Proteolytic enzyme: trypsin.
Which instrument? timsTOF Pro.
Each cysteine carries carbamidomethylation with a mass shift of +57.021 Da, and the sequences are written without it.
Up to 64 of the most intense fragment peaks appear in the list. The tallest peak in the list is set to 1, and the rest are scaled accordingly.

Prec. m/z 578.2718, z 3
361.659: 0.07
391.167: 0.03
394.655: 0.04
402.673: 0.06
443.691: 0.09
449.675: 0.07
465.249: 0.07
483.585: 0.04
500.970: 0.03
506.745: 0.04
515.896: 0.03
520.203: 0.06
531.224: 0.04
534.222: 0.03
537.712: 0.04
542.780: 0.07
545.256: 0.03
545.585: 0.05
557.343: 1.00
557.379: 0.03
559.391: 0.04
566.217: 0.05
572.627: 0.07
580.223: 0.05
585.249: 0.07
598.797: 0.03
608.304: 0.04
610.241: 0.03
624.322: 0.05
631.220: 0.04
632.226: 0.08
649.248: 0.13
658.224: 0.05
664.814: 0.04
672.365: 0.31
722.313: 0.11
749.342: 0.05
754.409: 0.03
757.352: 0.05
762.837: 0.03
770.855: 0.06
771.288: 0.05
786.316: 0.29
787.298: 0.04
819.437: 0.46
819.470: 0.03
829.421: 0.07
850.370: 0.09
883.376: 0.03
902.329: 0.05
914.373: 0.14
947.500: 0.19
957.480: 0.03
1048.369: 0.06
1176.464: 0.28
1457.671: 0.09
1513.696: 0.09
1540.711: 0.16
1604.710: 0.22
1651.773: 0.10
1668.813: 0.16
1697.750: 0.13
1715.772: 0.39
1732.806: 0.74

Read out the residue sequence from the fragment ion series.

In neutral form, the 3+ precursor at m/z 578.2718 has a mass of 1731.794 Da.

y series, C-terminal end first, starting from the mass of water plus a proton (19.018):
y 557.343: +538.325 = residues not identified by this step
y 672.365: +115.022 = D
y 819.437: +147.072 = F
y 947.500: +128.063 = Q
y 1457.671: +510.171 = residues not identified by this step
y 1604.710: +147.039 = M(+15.99)
The whole peptide (MH+) lies 128.09 above the last y ion, matching K

b ions: N-terminus first, starting mass one proton (1.007):
b 391.167: +390.160 = residues not identified by this step
b 520.203: +129.036 = E
b 649.248: +129.045 = E
b 786.316: +137.068 = H
b 914.373: +128.057 = Q
b 1176.464: +262.091 = tentatively D + F, or M + M, order unknown
From the last b ion to the whole peptide (MH+, less water): 538.33 = residues not identified by this step

From b 391.167, y 1457.671 and the neutral mass: 115.03 = D

These singly charged ions give only part of the sequence: KM(ox)DEEHQFD<gap 538.325>.

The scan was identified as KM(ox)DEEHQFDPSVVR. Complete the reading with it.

The gap of 538.325 is PSVVR, calculated 538.323.
The whole peptide comes to 1731.789 Da, against 1731.794 measured.

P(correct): 99%
Fragment annotation: b(3) (391.167), y(8)-H2O++ (465.249), b(4) (520.203), b(8)++ (531.224), y(9)++ (542.780), y(5) (557.343), b(9)-NH3++ (580.223), b(5)-CH4SO (585.249), y(10)-NH3++ (598.797), b(5)-NH3 (632.226), b(5) (649.248), y(6) (672.365), b(6)-CH4SO (722.313), b(13)-H2O++ (770.855), b(6) (786.316), y(7) (819.437), b(7)-CH4SO (850.370), b(7) (914.373), y(8) (947.500), b(9) (1176.464), y(12) (1457.671), y(13)-CH4SO (1540.711), y(13) (1604.710), p (1732.806)